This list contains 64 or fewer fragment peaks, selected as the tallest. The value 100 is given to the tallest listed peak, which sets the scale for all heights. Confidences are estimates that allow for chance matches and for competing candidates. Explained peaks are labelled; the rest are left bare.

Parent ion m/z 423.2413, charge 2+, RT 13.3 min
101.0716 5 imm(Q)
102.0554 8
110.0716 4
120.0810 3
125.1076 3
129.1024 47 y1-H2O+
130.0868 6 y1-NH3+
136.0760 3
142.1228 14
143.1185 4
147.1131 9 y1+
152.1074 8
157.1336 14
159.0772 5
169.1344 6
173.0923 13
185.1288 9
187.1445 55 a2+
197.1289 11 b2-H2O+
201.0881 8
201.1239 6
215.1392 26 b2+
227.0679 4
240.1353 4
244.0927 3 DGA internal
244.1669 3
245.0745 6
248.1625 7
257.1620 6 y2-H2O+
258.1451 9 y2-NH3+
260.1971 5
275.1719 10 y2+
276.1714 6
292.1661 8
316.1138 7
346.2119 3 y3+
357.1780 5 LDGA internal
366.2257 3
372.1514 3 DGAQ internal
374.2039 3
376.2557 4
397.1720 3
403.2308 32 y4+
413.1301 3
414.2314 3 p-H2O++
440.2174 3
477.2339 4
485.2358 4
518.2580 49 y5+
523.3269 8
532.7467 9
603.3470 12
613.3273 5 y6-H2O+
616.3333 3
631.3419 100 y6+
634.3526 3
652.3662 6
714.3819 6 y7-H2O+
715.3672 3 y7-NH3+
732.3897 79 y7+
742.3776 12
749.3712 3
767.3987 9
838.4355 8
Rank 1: LTLDGAQK, 99%
Chemical formula: C36H64N10O13 | Calculated monoisotopic mass: 844.4654 Da | Precursor mass error: +3.1 ppm | Explained intensity: 65% | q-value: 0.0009 | Protein: Protein-export membrane protein SecD (secD, Q6LX30) | Protein positions: 139-146 | Species: Methanococcus maripaludis | Observed mass: 844.468 Da | Residues whose order the peaks leave open: none
Likely also present: LAEDADEFKTK, charge 3, m/z 422.88; its peaks: 185.13 -> b2+, 248.16 -> y2+, 376.26 -> y3+, 523.33 -> y4+, 652.37 -> y5+, 767.40 -> y6+, 838.44 -> y7+

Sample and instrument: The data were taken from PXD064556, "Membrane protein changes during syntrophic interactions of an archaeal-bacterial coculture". Species in the dataset: Nitratidesulfovibrio vulgaris str. Hildenborough and Methanococcus maripaludis S2. Sample details: treatment: monoculture; material: whole cells; medium: CCMA medium, anaerobic, 37 °C; time: stationary phase. Digestion was done with trypsin. Fragmentation by HCD; spectra measured on Orbitrap Exploris 480.